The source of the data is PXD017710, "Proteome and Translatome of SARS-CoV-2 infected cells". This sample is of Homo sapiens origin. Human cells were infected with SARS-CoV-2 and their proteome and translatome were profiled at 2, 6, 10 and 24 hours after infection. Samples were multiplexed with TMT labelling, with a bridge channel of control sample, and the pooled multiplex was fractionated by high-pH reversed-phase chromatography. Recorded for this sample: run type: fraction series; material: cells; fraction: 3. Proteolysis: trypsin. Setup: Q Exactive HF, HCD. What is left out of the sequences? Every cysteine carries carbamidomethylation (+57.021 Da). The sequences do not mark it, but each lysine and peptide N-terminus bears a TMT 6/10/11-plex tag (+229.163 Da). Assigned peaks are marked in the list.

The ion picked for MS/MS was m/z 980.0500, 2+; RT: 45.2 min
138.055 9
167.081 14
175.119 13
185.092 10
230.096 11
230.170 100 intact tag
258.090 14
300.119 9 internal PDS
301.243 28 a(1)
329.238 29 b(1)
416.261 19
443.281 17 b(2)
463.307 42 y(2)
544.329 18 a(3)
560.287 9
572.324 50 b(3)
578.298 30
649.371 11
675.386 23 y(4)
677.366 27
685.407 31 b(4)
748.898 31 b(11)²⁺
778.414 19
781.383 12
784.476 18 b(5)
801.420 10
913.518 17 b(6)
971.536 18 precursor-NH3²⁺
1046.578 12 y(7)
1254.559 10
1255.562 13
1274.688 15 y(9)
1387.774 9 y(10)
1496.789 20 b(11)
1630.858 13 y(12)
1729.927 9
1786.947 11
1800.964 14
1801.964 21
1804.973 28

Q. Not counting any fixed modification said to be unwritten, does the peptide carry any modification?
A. No, none.

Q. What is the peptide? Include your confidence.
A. VNEIVETNRPDSK (prob. 99%)

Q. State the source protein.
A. 26S proteasome non-ATPase regulatory subunit 6 (PSMD6, Q15008), residues 350 to 362.